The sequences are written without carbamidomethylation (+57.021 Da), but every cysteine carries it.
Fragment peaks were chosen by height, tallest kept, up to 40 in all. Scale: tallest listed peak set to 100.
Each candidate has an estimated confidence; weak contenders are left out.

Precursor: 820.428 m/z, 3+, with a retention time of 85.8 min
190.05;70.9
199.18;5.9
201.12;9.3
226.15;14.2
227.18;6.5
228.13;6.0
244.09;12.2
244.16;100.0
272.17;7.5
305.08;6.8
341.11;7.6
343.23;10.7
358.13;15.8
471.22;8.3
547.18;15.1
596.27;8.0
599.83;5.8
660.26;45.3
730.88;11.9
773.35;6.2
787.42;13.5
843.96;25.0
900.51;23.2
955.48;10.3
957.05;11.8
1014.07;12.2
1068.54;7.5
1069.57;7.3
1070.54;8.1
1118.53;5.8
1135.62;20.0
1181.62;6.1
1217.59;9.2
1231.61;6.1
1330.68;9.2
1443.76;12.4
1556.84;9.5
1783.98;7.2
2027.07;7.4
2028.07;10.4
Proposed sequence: (ac)-M(ox)DQNLLLLFDRPNEPVYVPK, 99%
Modified residues: acetylation on the N-terminus and oxidation on M1; Molecular formula: C112H175N27O33S; Calculated mass: 2458.2566 Da; Explained intensity: 79%; Protein match: Tyrosinase copper-binding domain-containing protein (100116823, A0A7M6UVN2); Measured neutral mass: 2458.262 Da; Order taken from the database: F9-D10, R11-Y17, P19-K20
Ions assigned: 244.16 y2, 190.05 b1, 660.26 b5, 843.96 y14++, 900.51 y15++, 1135.62 y19++, 358.13 int(DQN), 547.18 b4, 226.15 y2-H2O, 787.42 y13++, 244.09 int(DQ), 1014.07 y17++, 730.88 y12++, 957.05 y16++, 343.23 y3, 471.22 int(DQNL), 596.27 b5-CH4SO, 1069.57 y18-NH3++, 305.08 b2, 227.18 int(LL), 773.35 b6, 1181.62 y10-NH3, 228.13 int(NL), 199.18 int(LL-CO), 599.83 y10++

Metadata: The sample was sourced from Nasonia vitripennis. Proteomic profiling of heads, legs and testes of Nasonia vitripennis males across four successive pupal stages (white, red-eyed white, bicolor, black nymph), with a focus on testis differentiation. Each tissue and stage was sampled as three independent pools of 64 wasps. Digestion was done with trypsin. Measured on Q Exactive HF.